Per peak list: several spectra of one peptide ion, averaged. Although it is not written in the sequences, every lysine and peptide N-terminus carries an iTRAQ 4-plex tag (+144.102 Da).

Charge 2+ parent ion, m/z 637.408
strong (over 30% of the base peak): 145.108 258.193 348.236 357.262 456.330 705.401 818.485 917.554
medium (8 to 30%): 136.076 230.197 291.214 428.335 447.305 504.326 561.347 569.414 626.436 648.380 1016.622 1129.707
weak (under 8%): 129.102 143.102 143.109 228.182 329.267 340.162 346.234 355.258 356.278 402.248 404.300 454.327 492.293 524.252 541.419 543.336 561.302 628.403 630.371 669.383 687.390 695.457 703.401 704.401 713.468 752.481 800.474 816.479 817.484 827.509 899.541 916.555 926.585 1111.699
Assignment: LVVLGSGGVGK, confident
Explained intensity: 90%
Identified fragments: intact tag at 145.108 | a(1) at 230.197 | b(1) at 258.193 | y(1) at 291.214 | a(2) at 329.267 | y(2) at 348.236 | b(2) at 357.262 | a(3) at 428.335 | y(3) at 447.305 | b(3) at 456.330 | y(4) at 504.326 | a(4) at 541.419 | y(5) at 561.347 | b(4) at 569.414 | b(5) at 626.436 | precursor-H2O(2+) at 628.403 | y(6)-H2O at 630.371 | y(6) at 648.380 | y(7)-H2O at 687.390 | b(6)-H2O at 695.457 | y(7) at 705.401 | b(6) at 713.468 | b(7)-H2O at 752.481 | y(8)-H2O at 800.474 | y(8) at 818.485 | b(8) at 827.509 | y(9)-H2O at 899.541 | y(9) at 917.554 | b(9) at 926.585 | y(10) at 1016.622

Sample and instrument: The sample under study is from Plasmodium falciparum. The experiment used HCD for fragmentation.